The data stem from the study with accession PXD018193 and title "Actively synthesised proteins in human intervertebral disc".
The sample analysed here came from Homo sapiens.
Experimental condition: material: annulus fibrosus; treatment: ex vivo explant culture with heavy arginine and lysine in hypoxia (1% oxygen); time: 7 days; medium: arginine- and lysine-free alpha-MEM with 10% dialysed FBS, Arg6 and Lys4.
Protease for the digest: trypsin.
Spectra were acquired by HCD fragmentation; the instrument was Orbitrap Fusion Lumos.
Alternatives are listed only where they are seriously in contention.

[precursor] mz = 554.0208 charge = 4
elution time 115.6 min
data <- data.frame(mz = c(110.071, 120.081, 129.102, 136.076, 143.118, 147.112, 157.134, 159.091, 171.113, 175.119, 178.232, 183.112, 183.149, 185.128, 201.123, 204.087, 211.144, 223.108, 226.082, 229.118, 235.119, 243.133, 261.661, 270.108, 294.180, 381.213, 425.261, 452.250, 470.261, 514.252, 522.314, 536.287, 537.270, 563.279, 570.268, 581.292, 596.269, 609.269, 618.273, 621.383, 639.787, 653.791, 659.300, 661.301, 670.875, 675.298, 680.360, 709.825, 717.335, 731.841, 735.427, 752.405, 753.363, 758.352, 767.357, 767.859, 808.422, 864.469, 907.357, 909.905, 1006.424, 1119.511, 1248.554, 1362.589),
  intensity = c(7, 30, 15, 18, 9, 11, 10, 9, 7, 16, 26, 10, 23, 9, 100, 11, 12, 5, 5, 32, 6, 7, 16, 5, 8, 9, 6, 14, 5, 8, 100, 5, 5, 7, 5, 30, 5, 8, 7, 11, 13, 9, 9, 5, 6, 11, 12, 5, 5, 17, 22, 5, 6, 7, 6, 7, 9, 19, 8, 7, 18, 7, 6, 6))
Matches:
#1 LAPITSDPTEATAVGAVEASFK and a calcium ion in place of two protons (+37.947 Da), position not fixed by the fragments (probable, 90%)
Organism: Homo sapiens
Neutral mass: 2212.054 Da
Assigned peaks:
m/z 120.081: immonium F
m/z 129.102: y1-H2O
m/z 147.112: y1
m/z 157.134: a2
m/z 185.128: b2
m/z 294.180: y2
m/z 381.213: y3
m/z 452.250: y4
m/z 514.252: int(PITSD)
m/z 563.279: y5-H2O
m/z 581.292: y5
m/z 659.300: y13²⁺
m/z 680.360: y6
m/z 709.825: y14²⁺
m/z 758.352: y15²⁺
m/z 808.422: y8
m/z 909.905: y18²⁺